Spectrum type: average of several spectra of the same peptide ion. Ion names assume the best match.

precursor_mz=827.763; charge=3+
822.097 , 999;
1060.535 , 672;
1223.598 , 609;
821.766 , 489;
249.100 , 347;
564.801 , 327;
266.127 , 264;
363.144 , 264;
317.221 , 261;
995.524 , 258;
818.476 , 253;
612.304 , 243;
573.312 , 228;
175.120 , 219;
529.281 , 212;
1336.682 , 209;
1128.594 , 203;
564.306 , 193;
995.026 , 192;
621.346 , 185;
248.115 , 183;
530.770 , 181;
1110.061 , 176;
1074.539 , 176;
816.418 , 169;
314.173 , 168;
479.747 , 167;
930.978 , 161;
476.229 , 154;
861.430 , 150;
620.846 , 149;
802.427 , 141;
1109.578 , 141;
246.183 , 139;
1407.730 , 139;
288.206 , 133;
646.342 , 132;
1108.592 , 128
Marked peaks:
mz,ion
246.18,y2
248.12,b2-18
249.10,b2-17
266.13,b2
317.22,y3
363.14,b3-17
476.23,b4-17
479.75,b9-17^2
529.28,b10-17^2
530.77,y10^2
564.31,b11-18^2
564.80,b11-17^2
573.31,b11^2
612.30,y11^2
620.85,b12-18^2
621.35,b5
646.34,y6
802.43,y15^2
821.77,precursor-18^3
822.10,precursor-17^3
861.43,b8-17
930.98,y18^2
995.03,y19^2
995.52,y19^2 13C
1060.54,y10
1108.59,y21^2
1128.59,b11-17
1223.60,y11
1336.68,y12
1407.73,y13
Sequences that fit:
1. QHNLKADAPVALYGNDKDVDAVK: 99%
Mods: none
Chemical formula: C108H173N31O36
Cleavages seen: 11 of 22
Order not fixed by the main ion series: Q1-H2, N3-L4, A6-A8, P9-V10, G14-K17, D18-D20, V22-K23

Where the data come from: The sample under study is from Escherichia coli. MS/MS fragmentation: HCD.